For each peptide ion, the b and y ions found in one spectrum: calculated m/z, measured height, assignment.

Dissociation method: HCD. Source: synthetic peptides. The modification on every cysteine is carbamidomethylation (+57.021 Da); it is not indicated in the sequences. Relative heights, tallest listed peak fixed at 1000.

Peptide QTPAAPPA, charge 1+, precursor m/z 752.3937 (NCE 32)
284.160 <1000> "y3"
187.108 <150> "y2"
469.241 <70> "b5"
523.287 <70> "y6"
355.198 <60> "y4"
230.114 <50> "b2"
398.203 <40> "b4"

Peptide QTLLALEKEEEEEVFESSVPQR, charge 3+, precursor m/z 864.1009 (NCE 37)
400.230 <1000> "y3"
949.474 <980> "y8"
673.363 <940> "y6"
802.405 <690> "y7"
175.119 <310> "y1"
230.114 <310> "b2"
586.331 <310> "y5"
1048.542 <240> "y9"
499.299 <200> "y4"
343.198 <190> "b3"
1177.585 <120> "y10"
1306.627 <90> "y11"
456.282 <50> "b4"
527.319 <50> "b5"
1435.670 <50> "y12"
1564.713 <50> "y13"
1693.755 <50> "y14"
303.178 <40> "y2"
769.445 <40> "b7"
640.403 <30> "b6"
707.359 <30> "b12(2+)"
1026.583 <30> "b9"
1155.626 <30> "b10"
1542.753 <30> "b13"
642.838 <20> "b11(2+)"
1284.668 <20> "b11"
1413.711 <20> "b12"
1821.850 <20> "y15"

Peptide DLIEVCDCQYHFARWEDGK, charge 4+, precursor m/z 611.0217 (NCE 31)
229.118 <1000> "b2"
936.383 <980> "y14(2+)"
856.368 <670> "y13(2+)"
204.134 <560> "y2"
798.854 <410> "y12(2+)"
624.591 <400> "y14(3+)"
985.917 <350> "y15(2+)"
342.202 <230> "b3"
657.614 <210> "y15(3+)"
654.810 <190> "y10(2+)"
573.278 <170> "y9(2+)"
147.113 <130> "y1"
1008.490 <130> "y8"
319.161 <110> "y3"
1050.439 <110> "y16(2+)"
504.749 <100> "y8(2+)"
861.421 <100> "y7"
1145.549 <100> "y9"
718.839 <80> "y11(2+)"
471.245 <70> "b4"
790.829 <50> "b12(2+)"
431.214 <40> "y7(2+)"
571.248 <30> "y13(3+)"
448.204 <20> "y4"
532.905 <20> "y12(3+)"
570.313 <20> "b5"
634.283 <20> "y5"
738.323 <20> "y17(3+)"
1308.612 <20> "y10"

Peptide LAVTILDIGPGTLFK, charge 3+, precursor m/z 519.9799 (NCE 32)
726.440 <1000> "b7"
185.128 <906> "b2"
662.387 <844> "y6"
385.245 <750> "b4"
719.409 <750> "y7"
331.697 <625> "y6(2+)"
498.329 <625> "b5"
147.113 <375> "y1"
284.197 <281> "b3"
294.181 <281> "y2"
611.413 <250> "b6"
360.208 <156> "y7(2+)"
565.334 <156> "y5"
947.520 <156> "y9"
1060.604 <62> "y10"

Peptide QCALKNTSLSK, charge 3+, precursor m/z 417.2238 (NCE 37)
234.145 <1000> "y2"
147.113 <530> "y1"
434.261 <290> "y4"
347.229 <270> "y3"
649.352 <270> "y6"
535.309 <190> "y5"
777.446 <110> "y7"
360.134 <90> "b3"
389.227 <80> "y7(2+)"
289.096 <70> "b2"
481.287 <40> "y9(2+)"
445.769 <20> "y8(2+)"
890.531 <20> "y8"

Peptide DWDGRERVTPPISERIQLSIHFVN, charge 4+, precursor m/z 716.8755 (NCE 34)
783.749 <1000> "b20(3+)"
829.435 <530> "b21(3+)"
746.054 <385> "b19(3+)"
133.061 <253> "y1"
232.129 <157> "y2"
745.746 <108> "y19(3+)"
878.458 <60> "b22(3+)"
458.207 <48> "b7(2+)"
558.265 <48> "b9(2+)"
379.198 <36> "y3"
516.257 <36> "y4"
598.968 <24> "b15(3+)"
679.348 <24> "b17(3+)"
1175.119 <24> "b20(2+)"
302.114 <12> "b2"
711.860 <12> "b12(2+)"

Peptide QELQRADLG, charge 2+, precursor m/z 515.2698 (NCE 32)
772.431 <1000> "y7"
659.347 <539> "y6"
531.289 <372> "y5"
189.123 <231> "y2"
258.108 <218> "b2"
901.474 <205> "y8"
841.416 <179> "b7"
371.193 <64> "b3"
477.754 <51> "b8(2+)"
363.698 <38> "b6(2+)"
726.389 <38> "b6"

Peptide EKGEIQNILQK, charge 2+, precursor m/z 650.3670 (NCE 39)
258.145 <1000> "b2"
388.255 <500> "y3"
147.113 <462> "y1"
1042.589 <387> "y9"
275.171 <325> "y2"
615.382 <250> "y5"
743.441 <200> "y6"
315.166 <188> "b3"
799.394 <188> "b7"
501.340 <150> "y4"
856.525 <150> "y7"
279.150 <125> "b5(2+)"
444.209 <112> "b4"
1025.563 <88> "b9"
585.846 <75> "y10(2+)"
557.293 <50> "b5"
685.352 <38> "b6"
912.479 <38> "b8"
985.568 <38> "y8"